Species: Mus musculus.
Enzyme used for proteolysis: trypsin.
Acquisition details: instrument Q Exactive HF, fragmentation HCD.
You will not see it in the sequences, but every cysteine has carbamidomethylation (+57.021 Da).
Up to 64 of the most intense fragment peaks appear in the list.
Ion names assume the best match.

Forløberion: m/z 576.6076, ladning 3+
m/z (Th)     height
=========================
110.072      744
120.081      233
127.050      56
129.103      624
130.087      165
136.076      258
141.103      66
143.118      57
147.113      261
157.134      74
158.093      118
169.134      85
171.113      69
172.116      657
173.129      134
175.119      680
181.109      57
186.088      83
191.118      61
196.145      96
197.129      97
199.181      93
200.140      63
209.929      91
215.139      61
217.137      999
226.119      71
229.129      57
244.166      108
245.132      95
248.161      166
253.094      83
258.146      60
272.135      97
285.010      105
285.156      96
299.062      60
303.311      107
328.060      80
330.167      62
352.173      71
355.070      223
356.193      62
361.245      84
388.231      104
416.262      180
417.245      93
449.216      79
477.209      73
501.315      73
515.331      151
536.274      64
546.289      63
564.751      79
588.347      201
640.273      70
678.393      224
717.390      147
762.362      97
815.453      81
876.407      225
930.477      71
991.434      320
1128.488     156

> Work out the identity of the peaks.
ion	m/z
y1	175.119
y3	417.245
y4	546.289
y6	762.362
y7	876.407
y8	991.434
y9	1128.488
y9^2	564.751
b2	245.132
y1-NH3	158.093
a2	217.137
int LGN	285.156
int LGNA	356.193
imm. H	110.072

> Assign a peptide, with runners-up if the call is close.
MILGNAHDNSEELER, probability 0.99

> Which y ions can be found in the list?
y1, y3, y4, y6, y7, y8 and y9.